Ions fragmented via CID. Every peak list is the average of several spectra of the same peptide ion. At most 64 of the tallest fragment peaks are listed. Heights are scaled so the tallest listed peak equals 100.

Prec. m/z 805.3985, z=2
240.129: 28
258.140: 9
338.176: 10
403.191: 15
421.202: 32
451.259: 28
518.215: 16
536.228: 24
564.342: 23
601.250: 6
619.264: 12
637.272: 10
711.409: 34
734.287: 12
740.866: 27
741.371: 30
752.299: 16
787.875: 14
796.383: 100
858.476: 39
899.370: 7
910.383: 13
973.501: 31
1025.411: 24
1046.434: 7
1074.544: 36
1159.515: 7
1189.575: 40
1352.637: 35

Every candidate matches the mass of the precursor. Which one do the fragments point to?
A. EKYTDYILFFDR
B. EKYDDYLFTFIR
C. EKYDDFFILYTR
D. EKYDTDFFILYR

D fits best.

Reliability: 0.99
Peak labels: prec-H2O^2+ at 796.383; y9 at 1189.575; y6 at 858.476; y8 at 1074.544; y10 at 1352.637; y5 at 711.409; b3 at 421.202; y7 at 973.501; y11^2+ iso1 at 741.371; b2-H2O at 240.129; y3 at 451.259; y11^2+ at 740.866; b4 at 536.228; y4 at 564.342; b4-H2O at 518.215; b6 at 752.299; b3-H2O at 403.191; b6-H2O at 734.287; b5-H2O at 619.264; y2 at 338.176; b5 at 637.272; b2 at 258.140; b7 at 899.370; b8 at 1046.434; b9 at 1159.515